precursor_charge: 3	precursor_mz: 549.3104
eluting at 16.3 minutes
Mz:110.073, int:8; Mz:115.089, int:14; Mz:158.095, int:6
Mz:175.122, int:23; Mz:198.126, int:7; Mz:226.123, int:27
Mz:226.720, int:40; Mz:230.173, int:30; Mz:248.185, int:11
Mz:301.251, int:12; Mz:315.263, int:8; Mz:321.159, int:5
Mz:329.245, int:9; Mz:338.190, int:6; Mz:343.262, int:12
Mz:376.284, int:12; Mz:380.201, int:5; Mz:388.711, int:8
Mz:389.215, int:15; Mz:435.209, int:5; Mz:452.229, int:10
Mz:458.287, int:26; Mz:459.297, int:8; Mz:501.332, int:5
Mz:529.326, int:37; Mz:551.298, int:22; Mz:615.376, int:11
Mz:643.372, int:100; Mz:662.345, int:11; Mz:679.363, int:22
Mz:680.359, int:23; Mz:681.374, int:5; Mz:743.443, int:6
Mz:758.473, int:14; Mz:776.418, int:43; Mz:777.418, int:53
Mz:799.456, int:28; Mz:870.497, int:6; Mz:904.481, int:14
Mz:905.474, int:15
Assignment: (tmt)-VEANVGAPQVNYR, probability 0.99
PTMs: a TMT 6/10/11-plex tag on the N-terminus
Chemical formula: C69[13C]4H117N20[15N]O22
Theoretical neutral mass: 1644.8787 Da
Intensity explained: 70%
Cleavages seen: 12 of 12
Measured neutral mass: 1644.909 Da
Explained peaks:
643.372,b(4)
776.418,y(6)
529.326,b(3)
230.173,cleaved tag
799.456,b(6)
226.123,PQ internal
458.287,b(2)
175.122,y(1)
551.298,y(4)
679.363,y(5)
905.474,y(8) isotope
904.481,y(8)
301.251,a(1)
662.345,y(5)-NH3
615.376,a(4)
452.229,y(3)
329.245,b(1)
388.711,y(6)++
459.297,b(2) isotope
198.126,PQ-CO internal
338.190,y(2)
870.497,b(7)
158.095,y(1)-NH3
321.159,y(2)-NH3
501.332,a(3)
380.201,y(6)-NH3++
435.209,y(3)-NH3

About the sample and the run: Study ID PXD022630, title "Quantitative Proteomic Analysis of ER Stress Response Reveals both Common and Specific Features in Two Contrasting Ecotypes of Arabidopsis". Source organism: Arabidopsis thaliana. Proteins were cut into peptides with trypsin. Instrument: Q Exactive (fragmentation by HCD).